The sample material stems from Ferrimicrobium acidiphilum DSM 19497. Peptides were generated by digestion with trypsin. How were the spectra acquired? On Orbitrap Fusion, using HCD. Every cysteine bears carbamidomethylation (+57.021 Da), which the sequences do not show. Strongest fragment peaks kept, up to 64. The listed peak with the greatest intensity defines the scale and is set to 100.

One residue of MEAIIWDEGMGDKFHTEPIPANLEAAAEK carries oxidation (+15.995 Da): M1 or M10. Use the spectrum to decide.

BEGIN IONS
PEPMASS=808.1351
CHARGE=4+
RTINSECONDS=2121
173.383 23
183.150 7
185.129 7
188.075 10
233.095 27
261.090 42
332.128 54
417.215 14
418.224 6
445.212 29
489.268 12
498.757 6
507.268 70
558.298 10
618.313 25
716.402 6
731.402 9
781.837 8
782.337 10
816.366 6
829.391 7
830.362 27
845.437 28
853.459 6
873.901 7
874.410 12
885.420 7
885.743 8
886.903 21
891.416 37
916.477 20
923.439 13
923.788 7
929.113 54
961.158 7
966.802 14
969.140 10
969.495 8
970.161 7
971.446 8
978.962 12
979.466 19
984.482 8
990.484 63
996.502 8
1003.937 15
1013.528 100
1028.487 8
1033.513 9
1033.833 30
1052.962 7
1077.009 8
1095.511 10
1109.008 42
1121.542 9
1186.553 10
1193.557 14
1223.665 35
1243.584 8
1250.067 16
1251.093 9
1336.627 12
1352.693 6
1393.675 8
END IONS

The observation of b3 at 332.128, y25+++ at 929.113 and y27+++ at 990.484 is consistent with M10 and inconsistent with M1. The site of modification is M10; the peptide is MEAIIWDEGM(+15.99)GDKFHTEPIPANLEAAAEK.

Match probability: 99%
Fragment matches: 185.129 is int. AI; 233.095 is a2; 261.090 is b2; 332.128 is b3; 417.215 is a4; 445.212 is b4; 489.268 is y5; 498.757 is y10-NH3++; 507.268 is y10++; 558.298 is b5; 618.313 is y6; 731.402 is y7; 829.391 is y23+++; 845.437 is y8; 891.416 is y24+++; 916.477 is y9; 929.113 is y25+++; 966.802 is y26+++; 990.484 is y27+++; 996.502 is y10-NH3; 1003.937 is b17++; 1013.528 is y10; 1028.487 is b28+++; 1109.008 is b19++; 1121.542 is y21++; 1223.665 is y12; 1243.584 is y23++; 1250.067 is b22++; 1336.627 is y24++; 1352.693 is y13